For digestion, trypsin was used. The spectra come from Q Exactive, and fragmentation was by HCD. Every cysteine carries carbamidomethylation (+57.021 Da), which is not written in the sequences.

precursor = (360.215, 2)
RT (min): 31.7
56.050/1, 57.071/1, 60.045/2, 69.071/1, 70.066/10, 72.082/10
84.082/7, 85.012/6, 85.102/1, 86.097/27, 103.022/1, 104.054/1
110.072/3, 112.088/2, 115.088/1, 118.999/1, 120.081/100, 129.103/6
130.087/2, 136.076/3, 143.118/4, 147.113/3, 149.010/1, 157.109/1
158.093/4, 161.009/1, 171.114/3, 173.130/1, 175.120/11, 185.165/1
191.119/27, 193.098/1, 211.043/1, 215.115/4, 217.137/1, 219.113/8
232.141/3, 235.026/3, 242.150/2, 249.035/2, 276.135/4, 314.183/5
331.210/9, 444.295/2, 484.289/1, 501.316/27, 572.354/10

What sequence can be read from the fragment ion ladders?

The precursor sits at m/z 360.215 with charge 2+, so the neutral mass is 718.415 Da.

In the y series, reading runs from the C-terminus and begins at water plus a proton (19.018):
y1 175.120: +156.102 = R
y2 232.141: +57.021 = G
y3 331.210: +99.069 = V
y4 444.295: +113.085 = L/I
y5 501.316: +57.021 = G
y6 572.354: +71.038 = A
Step from the final y ion to the whole peptide (MH+): 147.07 = F

b series (read from the N-terminus; start 1.007, a proton):
b2 219.113: +218.106 = a gap consistent with A + F
b3 276.135: +57.022 = G

We match the spectrum to FAGIVGR, calculated mass 718.413 Da. The ladders do not distinguish L from I.

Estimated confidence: 99%
Annotated peaks:
120.081 F immonium
86.097 L/I immonium
191.119 a(2)
501.316 y(5)
175.120 y(1)
572.354 y(6)
72.082 V immonium
331.210 y(3)
219.113 b(2)
314.183 y(3)-NH3
215.115 y(2)-NH3
143.118 internal GI-CO
276.135 b(3)
158.093 y(1)-NH3
232.141 y(2)
171.114 internal GI
242.150 internal AGI
444.295 y(4)
112.088 R-NH3 immonium
484.289 y(5)-NH3
157.109 y(1)-H2O